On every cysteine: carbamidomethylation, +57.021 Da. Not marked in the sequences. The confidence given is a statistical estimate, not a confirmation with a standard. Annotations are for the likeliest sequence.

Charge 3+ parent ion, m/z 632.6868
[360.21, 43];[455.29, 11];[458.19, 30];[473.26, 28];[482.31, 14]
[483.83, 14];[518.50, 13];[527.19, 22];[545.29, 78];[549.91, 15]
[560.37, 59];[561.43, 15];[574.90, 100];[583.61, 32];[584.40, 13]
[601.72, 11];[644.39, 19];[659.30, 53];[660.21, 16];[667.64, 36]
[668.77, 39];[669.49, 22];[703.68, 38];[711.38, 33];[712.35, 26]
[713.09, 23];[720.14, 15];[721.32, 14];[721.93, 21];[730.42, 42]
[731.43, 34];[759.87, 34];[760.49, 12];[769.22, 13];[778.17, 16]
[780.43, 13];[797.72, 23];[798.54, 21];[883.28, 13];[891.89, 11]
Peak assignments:
360.21  y3
455.29  y4-H2O
473.26  y4
482.31  b4
483.83  b9(2+)
518.50  b10-H2O(2+)
549.91  y11(2+)
560.37  y5
561.43  y5 isotope
574.90  b11-H2O(2+)
659.30  y6
660.21  y6 isotope
668.77  b13(2+)
711.38  b6
730.42  y7
769.22  b15(2+)
780.43  b7-H2O
797.72  b16(2+)
Assignment: (ac)-NIVLTQSPASLAVSLGQR
Assignment confidence: near certain, 99%
Alternatives: none in contention
Modifications: acetylation on the N-terminus
Molecular formula: C82H142N24O27
Calculated mass: 1895.0476 Da
Mass error: -4.8 ppm
Intensity explained: 50%
Bond coverage: 10 of 17
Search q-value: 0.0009
Measured neutral mass: 1895.039 Da

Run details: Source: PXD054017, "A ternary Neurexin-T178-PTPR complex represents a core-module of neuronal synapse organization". Species in the dataset: Mus musculus and Rattus norvegicus. Sample conditions: material: brain membrane fraction; genotype: HA-CBLN1 knock-in; treatment: affinity purification with anti-HA-CBLN1; method: Orbitrap Elite, CID top10. The peptides result from digestion with trypsin. MS2 resolution: low (0.5 m/z tolerance).